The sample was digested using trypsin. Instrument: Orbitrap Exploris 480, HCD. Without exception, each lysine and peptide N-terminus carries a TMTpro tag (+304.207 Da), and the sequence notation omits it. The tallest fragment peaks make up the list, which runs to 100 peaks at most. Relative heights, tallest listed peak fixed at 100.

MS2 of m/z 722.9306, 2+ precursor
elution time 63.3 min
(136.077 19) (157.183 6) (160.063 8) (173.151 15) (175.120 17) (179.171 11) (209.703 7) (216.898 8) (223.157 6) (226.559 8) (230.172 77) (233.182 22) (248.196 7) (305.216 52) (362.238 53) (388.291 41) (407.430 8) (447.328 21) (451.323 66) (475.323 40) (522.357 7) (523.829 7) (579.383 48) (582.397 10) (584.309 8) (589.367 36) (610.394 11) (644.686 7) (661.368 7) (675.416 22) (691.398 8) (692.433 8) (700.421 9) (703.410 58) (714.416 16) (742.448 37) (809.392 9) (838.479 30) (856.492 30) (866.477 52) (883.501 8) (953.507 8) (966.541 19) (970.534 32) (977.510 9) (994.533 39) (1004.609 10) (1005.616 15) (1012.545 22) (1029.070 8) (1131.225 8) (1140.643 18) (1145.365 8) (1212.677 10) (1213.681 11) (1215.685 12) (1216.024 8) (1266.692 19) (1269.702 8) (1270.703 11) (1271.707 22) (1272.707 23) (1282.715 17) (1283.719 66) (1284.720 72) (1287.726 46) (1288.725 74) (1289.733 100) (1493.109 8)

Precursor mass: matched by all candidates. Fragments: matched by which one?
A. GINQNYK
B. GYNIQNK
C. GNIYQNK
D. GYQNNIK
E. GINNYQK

Chosen: E (GINNYQK).

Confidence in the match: 99%
Interpreted peaks: 136.077 imm Y, 305.216 intact tag, 362.238 b1, 447.328 a2, 451.323 y1, 475.323 b2, 579.383 y2, 589.367 b3, 675.416 a4, 703.410 b4, 714.416 parent-17^2+, 742.448 y3, 838.479 y4-18, 856.492 y4, 866.477 b5, 953.507 y5-17, 966.541 a6, 970.534 y5, 977.510 b6-17, 994.533 b6